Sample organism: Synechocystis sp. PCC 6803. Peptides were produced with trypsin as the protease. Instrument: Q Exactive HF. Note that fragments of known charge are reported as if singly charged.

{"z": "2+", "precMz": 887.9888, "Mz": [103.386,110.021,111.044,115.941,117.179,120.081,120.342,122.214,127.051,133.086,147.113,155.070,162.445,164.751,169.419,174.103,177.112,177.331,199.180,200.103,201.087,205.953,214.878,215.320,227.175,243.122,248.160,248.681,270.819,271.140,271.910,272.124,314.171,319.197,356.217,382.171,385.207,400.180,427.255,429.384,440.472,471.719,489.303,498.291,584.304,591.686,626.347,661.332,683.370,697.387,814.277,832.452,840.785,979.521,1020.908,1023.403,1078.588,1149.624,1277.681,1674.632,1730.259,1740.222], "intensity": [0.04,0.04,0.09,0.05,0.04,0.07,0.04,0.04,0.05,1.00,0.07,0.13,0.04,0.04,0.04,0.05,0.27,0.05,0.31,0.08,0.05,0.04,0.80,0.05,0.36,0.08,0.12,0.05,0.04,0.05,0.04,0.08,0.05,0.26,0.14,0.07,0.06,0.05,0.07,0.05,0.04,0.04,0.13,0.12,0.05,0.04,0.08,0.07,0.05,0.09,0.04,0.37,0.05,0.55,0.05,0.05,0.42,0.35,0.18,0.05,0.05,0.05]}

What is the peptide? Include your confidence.
* LLEAAQAVFSQQGIATK | 0.99

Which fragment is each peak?
120.08 = F immonium | 147.11 = y1 | 199.18 = a2 | 200.10 = internal AQ | 201.09 = internal EA | 227.18 = b2 | 248.16 = y2 | 271.14 = internal AAQ | 272.12 = internal EAA | 314.17 = internal LEA | 319.20 = y3 | 356.22 = b3 | 385.21 = internal LEAA | 400.18 = internal EAAQ | 427.26 = b4 | 489.30 = y5 | 498.29 = b5 | 626.35 = b6 | 697.39 = b7 | 832.45 = y8 | 979.52 = y9 | 1078.59 = y10 | 1149.62 = y11 | 1277.68 = y12

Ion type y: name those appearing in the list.
y1, y2, y3, y5, y8, y9, y10, y11 and y12.